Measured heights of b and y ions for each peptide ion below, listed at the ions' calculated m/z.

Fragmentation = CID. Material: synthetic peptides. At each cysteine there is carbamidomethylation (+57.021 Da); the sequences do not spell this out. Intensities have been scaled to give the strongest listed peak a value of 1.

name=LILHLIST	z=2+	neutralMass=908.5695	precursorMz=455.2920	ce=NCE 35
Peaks
* {207.098, 0.36} "y2"
* {227.175, 0.12} "b2"
* {285.666, 0.02} "y5(2+)"
* {320.182, 0.03} "y3"
* {340.259, 0.02} "b3"
* {342.208, 0.20} "y6(2+)"
* {352.247, 0.03} "b6(2+)"
* {395.763, 0.25} "b7(2+)"
* {398.750, 0.03} "y7(2+)"
* {433.266, 0.20} "y4"
* {477.318, 0.03} "b4"
* {570.325, 0.02} "y5"
* {590.402, 0.10} "b5"
* {683.409, 0.31} "y6"
* {703.487, 1.00} "b6"
* {790.519, 0.36} "b7"
* {796.493, 0.02} "y7"
$$$$

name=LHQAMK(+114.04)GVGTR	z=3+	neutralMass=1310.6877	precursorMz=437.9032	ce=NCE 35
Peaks
* {175.119, 0.11} "y1"
* {216.632, 0.01} "y4(2+)"
* {225.627, 0.14} "b4(2+)"
* {245.143, 0.01} "y5(2+)"
* {251.150, 0.26} "b2"
* {276.167, 0.06} "y2"
* {291.147, 0.01} "b5(2+)"
* {333.188, 0.76} "y3"
* {366.212, 0.46} "y6(2+)"
* {379.209, 0.08} "b3"
* {412.216, 0.97} "b6(2+)"
* {431.732, 0.12} "y7(2+)"
* {432.257, 0.30} "y4"
* {450.246, 0.11} "b4"
* {467.250, 0.08} "y8(2+)"
* {489.278, 1.00} "y5"
* {490.261, 0.81} "b8(2+)"
* {518.771, 0.05} "b9(2+)"
* {531.280, 0.21} "y9(2+)"
* {569.295, 0.02} "b10(2+)"
* {581.286, 0.43} "b5"
* {599.809, 0.34} "y10(2+)"
* {731.416, 0.05} "y6"
* {823.424, 0.02} "b6"
* {880.446, 0.01} "b7"
$$$$

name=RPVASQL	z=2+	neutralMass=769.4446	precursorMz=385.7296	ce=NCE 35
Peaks
* {132.102, 0.23} "y1"
* {212.637, 0.01} "b4(2+)"
* {254.161, 0.16} "b2"
* {256.153, 0.03} "b5(2+)"
* {260.160, 0.06} "y2"
* {320.182, 0.32} "b6(2+)"
* {347.193, 0.12} "y3"
* {353.230, 0.21} "b3"
* {418.230, 0.05} "y4"
* {424.267, 0.33} "b4"
* {511.299, 0.23} "b5"
* {517.298, 0.07} "y5"
* {614.351, 0.01} "y6"
* {639.357, 1.00} "b6"
$$$$